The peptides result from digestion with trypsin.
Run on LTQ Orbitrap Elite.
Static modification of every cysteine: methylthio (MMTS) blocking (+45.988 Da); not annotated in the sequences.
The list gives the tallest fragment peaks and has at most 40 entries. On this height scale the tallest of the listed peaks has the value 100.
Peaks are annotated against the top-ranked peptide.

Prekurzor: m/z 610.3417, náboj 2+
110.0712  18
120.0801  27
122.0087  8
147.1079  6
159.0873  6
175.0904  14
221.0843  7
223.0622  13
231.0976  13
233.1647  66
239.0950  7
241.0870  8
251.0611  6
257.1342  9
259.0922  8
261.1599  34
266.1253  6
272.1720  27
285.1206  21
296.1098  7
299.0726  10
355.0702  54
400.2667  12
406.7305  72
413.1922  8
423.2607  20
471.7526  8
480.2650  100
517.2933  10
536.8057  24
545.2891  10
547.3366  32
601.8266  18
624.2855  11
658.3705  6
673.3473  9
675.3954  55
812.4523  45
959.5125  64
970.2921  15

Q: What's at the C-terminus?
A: R (arginine).

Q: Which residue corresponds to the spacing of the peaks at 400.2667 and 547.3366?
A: That is a gap of 147.0699, so it matches phenylalanine (F) (residue mass 147.0684).

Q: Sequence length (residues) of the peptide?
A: Residue count: 9.

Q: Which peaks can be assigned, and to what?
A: {"110.0712": "Imm-H", "120.0801": "Imm-F", "233.1647": "a2", "261.1599": "b2", "266.1253": "int(HQ)", "272.1720": "y2", "400.2667": "y3", "406.7305": "y6^2", "413.1922": "int(FHQ)", "471.7526": "y7-NH3^2", "480.2650": "y7^2", "517.2933": "a4", "536.8057": "y8^2", "545.2891": "b4", "547.3366": "y4", "601.8266": "precursor-NH3^2", "658.3705": "y5-NH3", "673.3473": "b5", "675.3954": "y5", "812.4523": "y6"}

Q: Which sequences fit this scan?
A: FIFHQFKPR
Match probability: 0.99

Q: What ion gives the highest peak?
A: You are looking at y7^2 at m/z 480.2650, which corresponds to the last 7 residues (FHQFKPR), charge 2+.

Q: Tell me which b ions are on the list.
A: b2, b4 and b5.